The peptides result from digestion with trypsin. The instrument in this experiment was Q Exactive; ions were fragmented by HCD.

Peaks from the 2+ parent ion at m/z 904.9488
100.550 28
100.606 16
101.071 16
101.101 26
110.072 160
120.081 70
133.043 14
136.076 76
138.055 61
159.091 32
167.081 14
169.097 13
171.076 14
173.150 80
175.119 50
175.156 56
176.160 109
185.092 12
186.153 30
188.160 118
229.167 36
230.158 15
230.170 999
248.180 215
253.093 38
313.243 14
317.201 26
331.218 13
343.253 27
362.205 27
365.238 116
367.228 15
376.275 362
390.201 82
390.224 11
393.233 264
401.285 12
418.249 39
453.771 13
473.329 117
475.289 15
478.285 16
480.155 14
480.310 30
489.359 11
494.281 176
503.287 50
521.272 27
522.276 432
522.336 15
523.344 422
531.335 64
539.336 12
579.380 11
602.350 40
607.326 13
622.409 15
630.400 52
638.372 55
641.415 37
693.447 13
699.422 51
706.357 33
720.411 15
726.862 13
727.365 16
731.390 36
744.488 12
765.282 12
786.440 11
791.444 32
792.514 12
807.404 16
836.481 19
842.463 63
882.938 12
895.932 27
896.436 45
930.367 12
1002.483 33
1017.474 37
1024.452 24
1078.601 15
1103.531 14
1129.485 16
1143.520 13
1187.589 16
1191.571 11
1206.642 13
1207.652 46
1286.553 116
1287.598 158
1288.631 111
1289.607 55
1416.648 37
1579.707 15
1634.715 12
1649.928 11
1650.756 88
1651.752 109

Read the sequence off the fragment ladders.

The precursor at m/z 904.9488, charge 2+, has a neutral mass of 1807.883 Da.

y series, C-terminal end first, starting from the mass of water plus a proton (19.018):
y1 376.275: +357.257 = K(+229.16)
y2 523.344: +147.069 = F
y3 638.372: +115.028 = D
y5 842.463: +204.091 = a gap (could be F + G, in either order)
y6 1002.483: +160.020 = C(+57.02)
y7 1103.531: +101.048 = T
y 1416.648: +313.117 = a gap of unknown composition
Gap from the last y ion to MH+: 392.24 = Y with the terminal +229.16

b series, N-terminal residue first, counted from a proton (1.007):
b1 393.233: +392.226 = Y with the terminal +229.16
b2 522.276: +129.043 = E
b4 706.357: +184.081 = a gap (could be P + S, in either order)
b5 807.404: +101.047 = T
b7 1024.452: +217.048 = a gap (could be C(+57.02) + G, in either order)
b9 1286.553: +262.101 = a gap (could be D + F, in either order)
From the last b ion to the whole peptide (MH+ - H2O): 504.33 = a gap (could be F + K(+229.16), in either order)

Given the precursor mass, the b ion at 1024.452 and the y ion at 842.463 break bonds that are 57.02 apart: G
Given the precursor mass, the b ion at 1024.452 and the y ion at 638.372 break bonds that are 147.07 apart: F

Partial sequence: [+229.1629]-YE[gap 184.081]TC[+57.0215]GFDFK[+229.1629].

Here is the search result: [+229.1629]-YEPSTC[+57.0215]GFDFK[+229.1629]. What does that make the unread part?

PS weighs 184.085, for the gap of 184.081.
Calculated mass 1807.886 Da; observed 1807.883 Da.

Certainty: high, 99%
Annotation: {"120.081": "imm. F", "133.043": "imm. C(cam)", "136.076": "imm. Y", "230.170": "tag ion", "365.238": "a1", "376.275": "y1", "393.233": "b1", "480.155": "C[+57.0215]GFD internal", "494.281": "a2", "522.276": "b2", "523.344": "y2", "638.372": "y3", "706.357": "b4", "807.404": "b5", "842.463": "y5", "895.932": "prec-H2O(2+)", "896.436": "prec-NH3(2+)", "1002.483": "y6", "1024.452": "b7", "1103.531": "y7", "1286.553": "b9", "1416.648": "y10"}